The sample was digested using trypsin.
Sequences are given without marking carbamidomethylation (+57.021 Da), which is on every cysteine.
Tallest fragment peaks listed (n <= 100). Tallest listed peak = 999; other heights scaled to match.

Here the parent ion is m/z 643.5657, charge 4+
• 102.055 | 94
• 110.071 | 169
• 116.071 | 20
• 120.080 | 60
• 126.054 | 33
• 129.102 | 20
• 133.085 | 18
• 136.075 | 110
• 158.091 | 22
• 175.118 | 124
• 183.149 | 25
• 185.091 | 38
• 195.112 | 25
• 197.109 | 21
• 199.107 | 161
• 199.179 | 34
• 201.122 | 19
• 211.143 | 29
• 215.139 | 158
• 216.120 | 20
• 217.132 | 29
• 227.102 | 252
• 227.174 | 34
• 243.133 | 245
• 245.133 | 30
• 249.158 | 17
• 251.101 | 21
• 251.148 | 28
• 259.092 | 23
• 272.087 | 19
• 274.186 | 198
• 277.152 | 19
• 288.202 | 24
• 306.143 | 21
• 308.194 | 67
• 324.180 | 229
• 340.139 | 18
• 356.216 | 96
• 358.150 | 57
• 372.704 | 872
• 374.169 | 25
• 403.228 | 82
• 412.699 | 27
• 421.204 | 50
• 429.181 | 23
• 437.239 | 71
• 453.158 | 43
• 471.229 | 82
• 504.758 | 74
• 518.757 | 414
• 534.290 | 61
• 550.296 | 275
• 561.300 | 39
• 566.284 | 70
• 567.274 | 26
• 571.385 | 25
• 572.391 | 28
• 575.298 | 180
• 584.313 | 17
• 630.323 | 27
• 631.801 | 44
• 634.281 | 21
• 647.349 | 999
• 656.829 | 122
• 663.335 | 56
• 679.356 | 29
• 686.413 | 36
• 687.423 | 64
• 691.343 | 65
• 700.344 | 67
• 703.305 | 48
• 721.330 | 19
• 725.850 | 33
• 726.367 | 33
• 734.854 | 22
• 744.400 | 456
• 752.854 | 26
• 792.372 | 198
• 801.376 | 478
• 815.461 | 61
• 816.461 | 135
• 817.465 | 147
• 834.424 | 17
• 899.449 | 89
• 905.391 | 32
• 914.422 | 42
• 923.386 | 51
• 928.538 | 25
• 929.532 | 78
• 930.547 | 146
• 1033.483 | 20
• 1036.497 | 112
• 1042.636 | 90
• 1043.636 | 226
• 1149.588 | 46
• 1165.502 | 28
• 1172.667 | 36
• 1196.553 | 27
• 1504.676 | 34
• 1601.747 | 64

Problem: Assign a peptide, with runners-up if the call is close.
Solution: PEPPLEELGYHIYSSDPPFEVR [99%]

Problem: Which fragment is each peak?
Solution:
y5 647.349
y6(2+) 372.704
y6 744.400
y4 550.296
b2 227.102
internal LE 243.133
y5(2+) 324.180
y2 274.186
b7 792.372
immonium H 110.071
a2 199.107
internal LE-CO 215.139
y1 175.118
immonium Y 136.075
immonium E 102.055
y3 403.228
internal LGYH 471.229
internal EPPL 437.239
internal PPLEE 566.284
internal PPL 308.194
b5 534.290
immonium F 120.080
internal GYH 358.150
b6 663.335
b4 421.204
b11(2+) 631.801
internal YSSD 453.158
b16(2+) 914.422
internal PPLEEL 679.356
internal PL 211.143
internal HI 251.148
y5-NH3 630.323
y10 1196.553
internal PL-CO 183.149
internal PP 195.112
internal PFE 374.169
internal EE 259.092
y1-NH3 158.091
b3-H2O 306.143
internal YS 251.101
y9 1033.483
internal IY 277.152
internal IY-CO 249.158

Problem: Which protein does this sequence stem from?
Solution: Pyruvate dehydrogenase E1 component subunit alpha, somatic form, mitochondrial (Pdha1, P35486, Mus musculus), residues 357 to 378; the same sequence is also encoded elsewhere (other genes: 2).